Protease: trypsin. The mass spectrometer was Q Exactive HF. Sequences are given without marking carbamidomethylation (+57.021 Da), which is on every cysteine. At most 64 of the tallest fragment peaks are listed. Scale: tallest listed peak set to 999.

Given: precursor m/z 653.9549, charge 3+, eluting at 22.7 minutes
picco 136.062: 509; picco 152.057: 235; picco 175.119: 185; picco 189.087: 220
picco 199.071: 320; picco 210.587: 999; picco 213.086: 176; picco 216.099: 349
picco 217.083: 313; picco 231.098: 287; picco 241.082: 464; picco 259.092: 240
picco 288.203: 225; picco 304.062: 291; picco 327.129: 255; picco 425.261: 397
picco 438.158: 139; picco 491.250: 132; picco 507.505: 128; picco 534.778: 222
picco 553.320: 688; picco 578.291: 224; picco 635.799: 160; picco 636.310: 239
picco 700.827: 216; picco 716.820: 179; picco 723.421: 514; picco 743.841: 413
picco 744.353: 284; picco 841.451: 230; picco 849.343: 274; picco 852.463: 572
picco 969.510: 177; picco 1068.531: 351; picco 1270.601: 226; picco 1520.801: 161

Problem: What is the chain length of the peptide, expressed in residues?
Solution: The peptide has 17 residues.

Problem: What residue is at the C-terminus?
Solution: Arginine (R).

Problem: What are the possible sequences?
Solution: EESQSEDSSEEAVQHLR
How sure: 99%
Competing matches: none

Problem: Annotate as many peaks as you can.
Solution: 175.119 y1, 189.087 internal-ES-CO, 199.071 internal-ES-H2O, 216.099 internal-SQ, 217.083 internal-ES, 231.098 a2, 241.082 b2-H2O, 259.092 b2, 288.203 y2, 425.261 y3, 534.778 y9++, 553.320 y4, 578.291 y10++, 635.799 y11++, 723.421 y6, 743.841 y13++, 852.463 y7, 1068.531 y9, 1270.601 y11

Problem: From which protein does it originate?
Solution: Uncharacterized protein (TGME49_244280, S8GFD1), residues 98 to 114.